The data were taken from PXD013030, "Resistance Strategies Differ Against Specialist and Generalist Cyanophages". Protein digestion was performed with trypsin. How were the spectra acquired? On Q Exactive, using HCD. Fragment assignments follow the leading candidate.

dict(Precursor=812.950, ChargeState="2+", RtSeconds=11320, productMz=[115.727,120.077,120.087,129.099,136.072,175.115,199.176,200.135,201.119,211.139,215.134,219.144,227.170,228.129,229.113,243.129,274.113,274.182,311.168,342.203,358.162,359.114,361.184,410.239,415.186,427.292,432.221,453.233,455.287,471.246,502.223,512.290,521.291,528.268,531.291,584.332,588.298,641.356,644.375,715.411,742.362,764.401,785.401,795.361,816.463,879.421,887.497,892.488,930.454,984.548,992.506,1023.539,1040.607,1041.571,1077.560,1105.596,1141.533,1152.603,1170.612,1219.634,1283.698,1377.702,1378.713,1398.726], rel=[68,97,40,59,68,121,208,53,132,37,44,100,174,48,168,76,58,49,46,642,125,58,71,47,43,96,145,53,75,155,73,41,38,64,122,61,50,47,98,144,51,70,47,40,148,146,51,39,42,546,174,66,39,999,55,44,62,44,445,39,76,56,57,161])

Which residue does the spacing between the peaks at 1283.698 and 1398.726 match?
The residue mass of aspartate (D) is 115.027, which matches the gap of 115.028.

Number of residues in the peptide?
Peptide length = 16 residues.

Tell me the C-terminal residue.
It is arginine (R).

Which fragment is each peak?
361.184 y3; 432.221 y4; 531.291 y5; 644.375 y6; 715.411 y7; 816.463 y8; 887.497 y9; 984.548 y10; 1041.571 y11; 521.291 y11++; 1170.612 y12; 1283.698 y13; 1398.726 y14; 342.203 b3; 455.287 b4; 584.332 b5; 641.356 b6; 512.290 y11-H2O++; 1152.603 y12-H2O; 892.488 b9-H2O; 427.292 a4; 358.162 DLE internal; 415.186 DLEG internal; 471.246 LDLE internal

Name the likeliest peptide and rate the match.
LLDLEGPATALVAGER (confident)

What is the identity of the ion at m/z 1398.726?
For m/z 1398.726, the assignment is y14: the last 14 residues (DLEGPATALVAGER), charge 1+.

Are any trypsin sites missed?
There are none.

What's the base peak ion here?
The annotation at m/z 1041.571 is y11, which stands for the last 11 residues (GPATALVAGER), charge 1+.

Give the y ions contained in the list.
y3, y4, y5, y6, y7, y8, y9, y10, y11, y12, y13 and y14.